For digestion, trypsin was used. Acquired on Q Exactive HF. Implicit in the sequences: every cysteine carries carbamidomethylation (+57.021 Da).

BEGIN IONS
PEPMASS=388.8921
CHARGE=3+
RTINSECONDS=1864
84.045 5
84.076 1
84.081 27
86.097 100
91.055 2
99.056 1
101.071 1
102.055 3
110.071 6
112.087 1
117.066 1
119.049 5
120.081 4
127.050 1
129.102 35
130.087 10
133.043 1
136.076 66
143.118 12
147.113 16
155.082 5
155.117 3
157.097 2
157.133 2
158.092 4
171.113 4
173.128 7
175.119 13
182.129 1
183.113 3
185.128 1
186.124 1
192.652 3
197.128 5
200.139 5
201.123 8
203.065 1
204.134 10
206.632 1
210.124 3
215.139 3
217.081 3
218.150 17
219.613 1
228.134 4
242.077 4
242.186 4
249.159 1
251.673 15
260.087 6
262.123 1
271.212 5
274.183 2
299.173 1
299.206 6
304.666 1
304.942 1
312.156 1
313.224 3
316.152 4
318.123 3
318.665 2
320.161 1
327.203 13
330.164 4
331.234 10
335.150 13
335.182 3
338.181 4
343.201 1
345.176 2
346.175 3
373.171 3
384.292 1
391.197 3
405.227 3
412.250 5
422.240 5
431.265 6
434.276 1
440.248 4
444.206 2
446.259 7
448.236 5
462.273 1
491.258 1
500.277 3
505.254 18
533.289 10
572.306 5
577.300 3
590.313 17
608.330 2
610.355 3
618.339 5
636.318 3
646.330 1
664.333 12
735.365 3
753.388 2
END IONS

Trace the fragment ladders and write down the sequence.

For precursor m/z 388.8921 and charge 3+: neutral mass 1163.654 Da.

For the y series, read from the C-terminus and start from water plus a proton (19.018):
y1 147.113: +128.095 = K
y2 218.150: +71.037 = A
y3 331.234: +113.084 = L/I
y4 446.259: +115.025 = D
y5 533.289: +87.030 = S
y6 590.313: +57.024 = G
Beyond the last y ion, up to the whole peptide (MH+): 574.35 = an open gap

The b series goes from the N-terminus, and its starting value is a proton (1.007):
b2 242.186: +241.179 = tentatively K + L/I, order unknown
b3 313.224: +71.038 = A

Given the precursor mass, the b ion at 313.224 and the y ion at 590.313 break bonds that are 262.13 apart: tentatively V + Y, order unknown

What the steps support is <gap 241.179>A<gap 262.13>GSDLAK; they leave the rest open. Read L as L or I.

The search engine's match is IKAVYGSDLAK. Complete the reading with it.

241.179 Da is IK, whose residues add up to 241.179.
262.13 Da is VY, whose residues add up to 262.132.
The peptide's calculated mass is 1163.655 Da.

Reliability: secure
Annotated peaks:
ion	m/z
immonium K-17	84.081
immonium L/I	86.097
y1-18	129.102
y1-17	130.087
immonium Y	136.076
internal-AV-28	143.118
y1	147.113
internal-LA-28	157.133
internal-AV	171.113
internal-LA	185.128
y2-18	200.139
y2-17	201.123
internal-SD	203.065
y2	218.150
internal-GSD-18	242.077
b2	242.186
internal-GSD	260.087
internal-KAV	299.206
b3	313.224
internal-SDL	316.152
internal-VYG	320.161
y3	331.234
internal-GSDL	373.171
internal-AVYG	391.197
y4	446.259
internal-KAVY	462.273
y5	533.289
y6-18	572.306
y6	590.313
y7-18	735.365